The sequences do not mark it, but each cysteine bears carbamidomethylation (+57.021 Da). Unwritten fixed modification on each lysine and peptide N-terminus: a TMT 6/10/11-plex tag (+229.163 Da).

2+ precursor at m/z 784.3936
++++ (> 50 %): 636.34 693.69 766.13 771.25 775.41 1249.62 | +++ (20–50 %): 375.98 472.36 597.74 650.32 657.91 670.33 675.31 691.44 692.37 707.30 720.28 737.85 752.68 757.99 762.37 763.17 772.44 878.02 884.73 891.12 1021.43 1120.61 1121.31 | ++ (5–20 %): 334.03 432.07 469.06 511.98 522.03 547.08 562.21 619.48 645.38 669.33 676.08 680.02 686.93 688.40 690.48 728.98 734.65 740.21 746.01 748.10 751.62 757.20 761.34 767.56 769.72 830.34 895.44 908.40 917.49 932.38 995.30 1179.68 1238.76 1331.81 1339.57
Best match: FDSLTDLVEHY
Est. probability: 98%
Formula: C69[13C]4H107N14[15N]O23; Matched intensity: 9%; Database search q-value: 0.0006; Observed mass: 1566.773 Da; Termini: one end was not made by the enzyme
Peak annotations: b4+ 692.37 | b6+ 908.40 | b7+ 1021.43 | b8+ 1120.61 | b9+ 1249.62

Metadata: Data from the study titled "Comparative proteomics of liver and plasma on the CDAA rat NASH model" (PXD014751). The biological material was derived from Rattus norvegicus. Sample details: strain: Han Wistar (RjHan:WI); time: 12 weeks on diet; diet: CDAA and CSAA animals mixed in one TMT plex. The digest was prepared with trypsin. MS instrument: Orbitrap Fusion Lumos | fragmentation: CID. Low-resolution MS/MS; allow 0.5 m/z on fragment masses.